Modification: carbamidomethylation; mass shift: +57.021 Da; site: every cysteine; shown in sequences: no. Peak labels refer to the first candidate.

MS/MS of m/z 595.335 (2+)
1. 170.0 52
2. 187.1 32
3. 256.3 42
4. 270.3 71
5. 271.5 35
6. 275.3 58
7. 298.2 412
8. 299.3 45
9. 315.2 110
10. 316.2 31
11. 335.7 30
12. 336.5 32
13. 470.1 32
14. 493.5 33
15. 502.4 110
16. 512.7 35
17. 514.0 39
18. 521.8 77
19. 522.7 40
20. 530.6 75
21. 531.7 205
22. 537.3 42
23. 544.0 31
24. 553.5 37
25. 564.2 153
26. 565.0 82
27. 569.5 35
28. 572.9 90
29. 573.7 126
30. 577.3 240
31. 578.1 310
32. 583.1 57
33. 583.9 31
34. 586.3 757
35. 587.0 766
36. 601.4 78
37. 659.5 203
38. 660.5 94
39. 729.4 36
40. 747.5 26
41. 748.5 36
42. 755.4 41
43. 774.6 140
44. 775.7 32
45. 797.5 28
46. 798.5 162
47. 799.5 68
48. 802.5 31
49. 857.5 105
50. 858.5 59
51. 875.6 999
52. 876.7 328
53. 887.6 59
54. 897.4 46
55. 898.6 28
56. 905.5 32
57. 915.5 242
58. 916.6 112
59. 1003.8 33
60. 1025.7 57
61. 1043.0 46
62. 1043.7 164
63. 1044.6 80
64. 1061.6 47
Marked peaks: 875.6: y8, 586.3: precursor-H2O 2+, 298.2: b2-NH3, 876.7: y8 13C, 915.5: b8, 659.5: y6, 1043.7: b9, 774.6: y7, 916.6: b8 13C, 502.4: y9 2+, 315.2: b2, 857.5: y8-H2O, 1044.6: b9 13C, 275.3: y2, 1025.7: b9-H2O, 1003.8: y9, 775.7: y7 13C, 802.5: b7
Plausible peptides:
1. WKTDEAAIKK: almost certain
Modifications: none | Formula: C54H88N14O16 | Calculated mass: 1188.6503 Da | Explained intensity: 51% | Bond coverage: 7 of 9 | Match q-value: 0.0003 | Protein match: D-xylose-binding periplasmic protein (xylF, A0A8G2IXZ0) | Measured neutral mass: 1188.655 Da | Residues the ladder does not order: E5-A7

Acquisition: Bacteroids purified from nodules, proteins acetone-precipitated, reduced, alkylated, digested with trypsin/Lys-C, spiked with Hi3 Phos B standard; nanoACQUITY UPLC 100 min gradient, LTQ-Orbitrap. Recorded for this sample: material: root nodule bacteroids. Cleaved with trypsin. Fragmentation was carried out by CID, with LTQ Orbitrap as the instrument. Fragments were measured at unit resolution, so match them within 0.5 m/z.